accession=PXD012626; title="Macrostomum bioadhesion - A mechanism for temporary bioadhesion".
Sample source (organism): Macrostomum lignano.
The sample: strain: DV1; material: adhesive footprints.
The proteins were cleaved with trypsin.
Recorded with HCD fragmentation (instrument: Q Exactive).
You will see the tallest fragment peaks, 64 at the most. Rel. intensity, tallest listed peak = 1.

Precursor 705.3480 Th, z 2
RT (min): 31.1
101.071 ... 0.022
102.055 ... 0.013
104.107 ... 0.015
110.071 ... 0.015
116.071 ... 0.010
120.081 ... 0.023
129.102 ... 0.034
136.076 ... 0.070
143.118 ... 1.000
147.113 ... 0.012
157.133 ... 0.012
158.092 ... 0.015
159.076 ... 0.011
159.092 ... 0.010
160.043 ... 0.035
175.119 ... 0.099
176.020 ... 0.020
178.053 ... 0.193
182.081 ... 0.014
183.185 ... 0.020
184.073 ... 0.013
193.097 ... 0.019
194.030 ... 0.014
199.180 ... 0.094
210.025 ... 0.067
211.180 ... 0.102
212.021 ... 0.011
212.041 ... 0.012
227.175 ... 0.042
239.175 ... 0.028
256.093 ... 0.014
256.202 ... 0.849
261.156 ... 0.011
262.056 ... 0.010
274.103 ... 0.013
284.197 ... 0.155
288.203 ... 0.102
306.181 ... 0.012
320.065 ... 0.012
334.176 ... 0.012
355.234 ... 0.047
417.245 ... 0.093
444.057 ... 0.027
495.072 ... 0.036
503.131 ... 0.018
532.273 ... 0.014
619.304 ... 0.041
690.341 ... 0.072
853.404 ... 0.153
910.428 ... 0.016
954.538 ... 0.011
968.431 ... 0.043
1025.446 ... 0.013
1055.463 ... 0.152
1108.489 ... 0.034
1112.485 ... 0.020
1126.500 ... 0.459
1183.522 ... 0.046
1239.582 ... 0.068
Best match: [+57.0215]-LIASDYASDEIR
Confidence in the match: 80%
Observed mass: 1408.681 Da
Annotated peaks: 175.119 -> y1; 288.203 -> y2; 417.245 -> y3; 532.273 -> y4; 619.304 -> y5; 690.341 -> y6; 853.404 -> y7; 968.431 -> y8; 1055.463 -> y9; 1126.500 -> y10; 1239.582 -> y11; 284.197 -> b2; 355.234 -> b3; 158.092 -> y1-NH3; 1108.489 -> y10-H2O; 143.118 -> a1; 256.202 -> a2; 159.076 -> int(AS); 256.093 -> int(ASD-H2O); 274.103 -> int(ASD); 102.055 -> imm. E; 136.076 -> imm. Y